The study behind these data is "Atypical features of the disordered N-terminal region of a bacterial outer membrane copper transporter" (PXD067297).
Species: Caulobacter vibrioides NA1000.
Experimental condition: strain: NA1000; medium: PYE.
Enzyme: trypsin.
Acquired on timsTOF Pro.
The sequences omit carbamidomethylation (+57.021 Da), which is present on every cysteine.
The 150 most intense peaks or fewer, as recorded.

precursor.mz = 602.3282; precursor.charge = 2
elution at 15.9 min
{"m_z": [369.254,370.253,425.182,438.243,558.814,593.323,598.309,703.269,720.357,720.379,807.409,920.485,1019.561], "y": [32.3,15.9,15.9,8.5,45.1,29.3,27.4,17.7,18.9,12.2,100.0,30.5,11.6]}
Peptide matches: {"SPVLSGGAPGPHK": "99%"}
Elemental formula: C53H86N16O16; Calculated mass: 1202.6408 Da; Mass error: +0.9 ppm; Share of listed intensity explained: 72%; Bond coverage: 7 of 12; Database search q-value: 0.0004; Protein match: cysteine synthase (CCNA_03740, A0A0H3CE62); Location: 227-239; Precursor neutral mass: 1202.642 Da; Specificity: one end was not made by the enzyme
Annotation: 438.243 y4, 720.379 y8, 807.409 y9, 1019.561 y11, 558.814 y12(2+), 598.309 b7, 920.485 b11, 593.323 precursor-H2O(2+)